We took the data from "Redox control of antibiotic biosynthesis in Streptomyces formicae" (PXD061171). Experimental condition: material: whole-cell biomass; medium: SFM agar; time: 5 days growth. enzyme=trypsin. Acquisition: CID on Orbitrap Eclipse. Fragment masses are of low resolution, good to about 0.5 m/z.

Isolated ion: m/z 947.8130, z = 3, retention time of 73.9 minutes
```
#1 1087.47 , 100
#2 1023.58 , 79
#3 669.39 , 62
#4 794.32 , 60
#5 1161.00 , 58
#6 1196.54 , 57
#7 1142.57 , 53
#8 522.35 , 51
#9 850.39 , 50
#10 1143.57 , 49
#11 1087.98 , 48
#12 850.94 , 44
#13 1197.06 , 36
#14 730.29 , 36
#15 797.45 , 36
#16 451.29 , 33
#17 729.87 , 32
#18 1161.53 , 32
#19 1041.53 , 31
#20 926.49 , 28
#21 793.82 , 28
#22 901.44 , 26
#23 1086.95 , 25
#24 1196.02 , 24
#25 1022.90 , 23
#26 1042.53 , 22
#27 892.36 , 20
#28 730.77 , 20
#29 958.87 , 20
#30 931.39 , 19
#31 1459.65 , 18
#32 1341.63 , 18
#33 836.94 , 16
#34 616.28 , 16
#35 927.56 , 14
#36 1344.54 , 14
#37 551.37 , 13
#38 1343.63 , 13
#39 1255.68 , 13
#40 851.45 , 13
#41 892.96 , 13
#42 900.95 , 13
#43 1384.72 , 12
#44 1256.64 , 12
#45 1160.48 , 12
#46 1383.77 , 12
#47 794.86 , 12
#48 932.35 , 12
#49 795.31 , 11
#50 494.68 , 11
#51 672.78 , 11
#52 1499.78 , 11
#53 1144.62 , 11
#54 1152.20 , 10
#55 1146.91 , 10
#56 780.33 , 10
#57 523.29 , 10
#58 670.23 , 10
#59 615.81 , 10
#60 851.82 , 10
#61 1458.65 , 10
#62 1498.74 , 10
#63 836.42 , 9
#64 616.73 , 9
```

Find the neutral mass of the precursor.
Subtract 1.00728 from the m/z and multiply the result by 3: 2840.417 Da.

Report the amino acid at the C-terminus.
The residue is lysine (K).

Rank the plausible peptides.
[TMTpro]-EC[Carbamidomethyl]EAHGIELDQLTDEQFAK[TMTpro]
Confidence: 0.99

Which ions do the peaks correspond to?
b16++ = 1087.47, y3+ = 669.39, b4+ = 794.32, b17++ = 1161.00, b18++ = 1196.54, y7+ = 1142.57, y2+ = 522.35, b12++ = 850.39, y7+ isotope = 1143.57, b10++ = 730.29, y4+ = 797.45, y1+ = 451.29, y6+ = 1041.53, y5+ = 926.49, b11++ = 793.82, b13++ = 901.44, b15++ = 1022.90, y6+ isotope = 1042.53, b5+ = 931.39, b8++ = 616.28, b9+ isotope = 1344.54, b7++ = 551.37, b9+ = 1343.63, y8+ = 1255.68, y9+ isotope = 1384.72, y8+ isotope = 1256.64, y9+ = 1383.77, b5+ isotope = 932.35, b6++ = 494.68, b9++ = 672.78, y10+ isotope = 1499.78, y2+ isotope = 523.29, y3+ isotope = 670.23, b10+ = 1458.65, y10+ = 1498.74

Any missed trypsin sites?
Missed cleavages: none.

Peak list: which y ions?
y1, y2, y3, y4, y5, y6, y7, y8, y9 and y10.

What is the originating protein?
Argininosuccinate lyase (argH, A0A291Q4E4), residues 403 to 421.